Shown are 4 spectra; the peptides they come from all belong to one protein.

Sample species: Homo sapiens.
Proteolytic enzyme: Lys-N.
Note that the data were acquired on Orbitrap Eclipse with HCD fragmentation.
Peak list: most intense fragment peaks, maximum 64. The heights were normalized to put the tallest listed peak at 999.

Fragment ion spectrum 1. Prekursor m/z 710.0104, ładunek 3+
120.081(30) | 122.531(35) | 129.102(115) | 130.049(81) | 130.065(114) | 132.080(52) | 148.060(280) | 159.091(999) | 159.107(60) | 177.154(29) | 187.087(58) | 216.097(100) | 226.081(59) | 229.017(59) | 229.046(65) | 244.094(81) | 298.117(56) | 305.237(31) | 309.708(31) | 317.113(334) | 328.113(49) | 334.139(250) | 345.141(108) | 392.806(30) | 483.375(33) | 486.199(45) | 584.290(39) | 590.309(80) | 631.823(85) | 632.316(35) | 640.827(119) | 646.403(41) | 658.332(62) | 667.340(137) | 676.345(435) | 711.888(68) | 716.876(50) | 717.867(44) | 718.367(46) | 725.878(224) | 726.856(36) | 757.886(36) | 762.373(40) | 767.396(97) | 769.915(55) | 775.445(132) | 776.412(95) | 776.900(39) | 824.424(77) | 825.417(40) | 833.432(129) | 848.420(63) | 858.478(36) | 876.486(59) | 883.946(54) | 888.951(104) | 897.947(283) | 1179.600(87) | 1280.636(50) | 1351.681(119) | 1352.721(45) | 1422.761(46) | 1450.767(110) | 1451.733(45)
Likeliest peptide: KRTFLETSTDTAVTNEWE, 99%
Fragment matches:
- 148.060: y1
- 334.139: y2
- 646.403: b5
- 775.445: b6
- 876.486: b7
- 1179.600: b10
- 590.309: b10 2+
- 1280.636: b11
- 640.827: b11 2+
- 1351.681: b12
- 676.345: b12 2+
- 1450.767: b13
- 725.878: b13 2+
- 776.412: b14 2+
- 833.432: b15 2+
- 897.947: b16 2+
- 130.049: y1-H2O
- 858.478: b7-H2O
- 631.823: b11-H2O 2+
- 632.316: b11-NH3 2+
- 667.340: b12-H2O 2+
- 716.876: b13-H2O 2+
- 767.396: b14-H2O 2+
- 824.424: b15-H2O 2+
- 1422.761: a13
- 216.097: internal-TN
- 226.081: internal-NE-H2O
- 244.094: internal-NE
- 345.141: internal-TNE
- 120.081: Imm-F
- 159.091: Imm-W

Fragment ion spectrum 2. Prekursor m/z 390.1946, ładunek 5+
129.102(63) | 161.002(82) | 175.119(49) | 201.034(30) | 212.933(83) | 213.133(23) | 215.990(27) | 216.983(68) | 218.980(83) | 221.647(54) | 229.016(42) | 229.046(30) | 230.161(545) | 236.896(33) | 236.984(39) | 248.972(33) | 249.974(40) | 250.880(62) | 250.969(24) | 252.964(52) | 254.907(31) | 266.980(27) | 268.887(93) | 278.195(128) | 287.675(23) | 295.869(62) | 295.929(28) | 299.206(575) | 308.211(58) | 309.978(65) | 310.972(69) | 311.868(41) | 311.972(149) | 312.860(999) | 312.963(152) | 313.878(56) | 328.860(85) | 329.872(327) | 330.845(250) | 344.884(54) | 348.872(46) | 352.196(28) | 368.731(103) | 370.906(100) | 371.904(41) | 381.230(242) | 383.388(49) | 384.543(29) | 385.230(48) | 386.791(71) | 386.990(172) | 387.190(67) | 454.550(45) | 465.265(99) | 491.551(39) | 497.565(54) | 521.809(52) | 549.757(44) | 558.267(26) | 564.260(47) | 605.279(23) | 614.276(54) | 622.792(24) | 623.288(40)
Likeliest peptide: KKAEEERDEEEDKRR, 99%
Fragment matches:
- 175.119: y1
- 230.161: y3 2+
- 287.675: y4 2+
- 352.196: y5 2+
- 454.550: y10 3+
- 497.565: y11 3+
- 564.260: y13 3+
- 129.102: b2 2+
- 558.267: b9 2+
- 622.792: b10 2+
- 221.647: y3-NH3 2+
- 549.757: b9-NH3 2+
- 614.276: b10-NH3 2+
- 386.791: precursor-NH3 5+

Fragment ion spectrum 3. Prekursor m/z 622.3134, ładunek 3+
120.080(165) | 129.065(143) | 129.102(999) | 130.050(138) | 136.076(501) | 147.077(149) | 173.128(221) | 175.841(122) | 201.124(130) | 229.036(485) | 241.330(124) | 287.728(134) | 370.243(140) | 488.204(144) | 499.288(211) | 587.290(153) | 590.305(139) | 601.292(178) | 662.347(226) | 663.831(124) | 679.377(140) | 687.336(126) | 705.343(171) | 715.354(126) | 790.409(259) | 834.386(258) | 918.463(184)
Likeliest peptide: KQLEYQQLEDDKLSQ, 99%
Fragment matches:
- 147.077: y1
- 590.305: y5
- 705.343: y6
- 834.386: y7
- 370.243: b3
- 499.288: b4
- 662.347: b5
- 790.409: b6
- 918.463: b7
- 129.065: y1-H2O
- 130.050: y1-NH3
- 687.336: y6-H2O
- 120.080: b2-H2O 2+
- 173.128: internal-LS-CO
- 201.124: internal-LS
- 136.076: Imm-Y

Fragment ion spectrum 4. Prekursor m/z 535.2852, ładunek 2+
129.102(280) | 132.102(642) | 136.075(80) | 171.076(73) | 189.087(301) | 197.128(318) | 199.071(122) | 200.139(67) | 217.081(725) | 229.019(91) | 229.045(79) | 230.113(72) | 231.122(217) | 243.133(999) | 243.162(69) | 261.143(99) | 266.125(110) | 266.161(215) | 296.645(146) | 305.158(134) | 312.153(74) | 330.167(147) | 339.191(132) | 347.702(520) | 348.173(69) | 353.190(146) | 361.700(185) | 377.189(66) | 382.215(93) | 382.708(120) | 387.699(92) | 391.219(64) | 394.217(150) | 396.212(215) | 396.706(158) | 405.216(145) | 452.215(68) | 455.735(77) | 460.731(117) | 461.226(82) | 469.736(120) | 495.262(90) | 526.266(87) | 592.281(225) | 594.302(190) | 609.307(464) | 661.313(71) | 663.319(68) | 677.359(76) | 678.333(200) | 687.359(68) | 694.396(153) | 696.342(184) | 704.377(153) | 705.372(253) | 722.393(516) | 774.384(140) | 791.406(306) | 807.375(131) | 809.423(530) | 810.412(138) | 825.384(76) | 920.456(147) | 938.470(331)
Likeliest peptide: KHQTNISEL, 99%
Fragment matches:
- 132.102: y1
- 261.143: y2
- 348.173: y3
- 266.161: b2
- 394.217: b3
- 495.262: b4
- 609.307: b5
- 305.158: b5 2+
- 722.393: b6
- 361.700: b6 2+
- 809.423: b7
- 405.216: b7 2+
- 938.470: b8
- 469.736: b8 2+
- 243.133: y2-H2O
- 330.167: y3-H2O
- 377.189: b3-NH3
- 592.281: b5-NH3
- 296.645: b5-NH3 2+
- 704.377: b6-H2O
- 705.372: b6-NH3
- 353.190: b6-NH3 2+
- 791.406: b7-H2O
- 396.212: b7-H2O 2+
- 396.706: b7-NH3 2+
- 920.456: b8-H2O
- 460.731: b8-H2O 2+
- 461.226: b8-NH3 2+
- 694.396: a6
- 189.087: internal-SE-CO
- 199.071: internal-SE-H2O
- 217.081: internal-SE
- 230.113: internal-QT
- 266.125: internal-HQ

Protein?
Band 4.1-like protein 3 (EPB41L3, Q9Y2J2).

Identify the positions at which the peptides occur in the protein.
KQLEYQQLEDDKLSQ (75-89), KKAEEERDEEEDKRR (472-486), KHQTNISEL (730-738), KRTFLETSTDTAVTNEWE (739-756).

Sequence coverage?
Coverage: 57 of 1087 residues, 5%.